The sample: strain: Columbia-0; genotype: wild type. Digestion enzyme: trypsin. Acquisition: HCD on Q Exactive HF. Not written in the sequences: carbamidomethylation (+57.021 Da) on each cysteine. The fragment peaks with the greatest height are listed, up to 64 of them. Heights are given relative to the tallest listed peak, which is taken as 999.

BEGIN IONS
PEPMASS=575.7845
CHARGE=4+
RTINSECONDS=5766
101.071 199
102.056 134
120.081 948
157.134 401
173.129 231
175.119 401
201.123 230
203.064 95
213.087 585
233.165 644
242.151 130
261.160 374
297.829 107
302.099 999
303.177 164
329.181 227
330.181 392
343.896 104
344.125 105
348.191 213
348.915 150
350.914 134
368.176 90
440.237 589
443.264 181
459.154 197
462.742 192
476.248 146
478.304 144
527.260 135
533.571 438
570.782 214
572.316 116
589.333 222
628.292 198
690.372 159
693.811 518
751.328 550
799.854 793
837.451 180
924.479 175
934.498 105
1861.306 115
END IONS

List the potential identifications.
* FLSLQLPDMDSESFLHHQR [almost certain]

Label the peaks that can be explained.
- 175.119: y1 +R
- 303.177: y2 +Q
- 440.237: y3 +H
- 690.372: y5 +LH
- 837.451: y6 +F
- 924.479: y7 +S
- 462.742: y7²⁺
- 527.260: y8²⁺ +E
- 570.782: y9²⁺ +S
- 628.292: y10²⁺ +D
- 693.811: y11²⁺ +M
- 751.328: y12²⁺ +D
- 799.854: y13²⁺ +P
- 533.571: y13³⁺
- 261.160: b2 +FL
- 348.191: b3 +S
- 589.333: b5 +LQ
- 330.181: b3-H2O
- 443.264: b4-H2O
- 572.316: b5-NH3
- 233.165: a2
- 173.129: internal LS-CO
- 201.123: internal LS
- 203.064: internal DS
- 213.087: internal PD
- 242.151: internal LQ
- 329.181: internal SLQ
- 344.125: internal PDM
- 459.154: internal PDMD
- 101.071: immonium Q
- 102.056: immonium E
- 120.081: immonium F

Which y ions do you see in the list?
y1, y2, y3, y5, y6, y7, y8, y9, y10, y11, y12 and y13.

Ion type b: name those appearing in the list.
b2, b3 and b5.

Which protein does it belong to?
RNA-binding (RRM/RBD/RNP motifs) family protein (At3g21100, A0A1I9LQK5), residues 467 to 485 (shared; other genes: 5).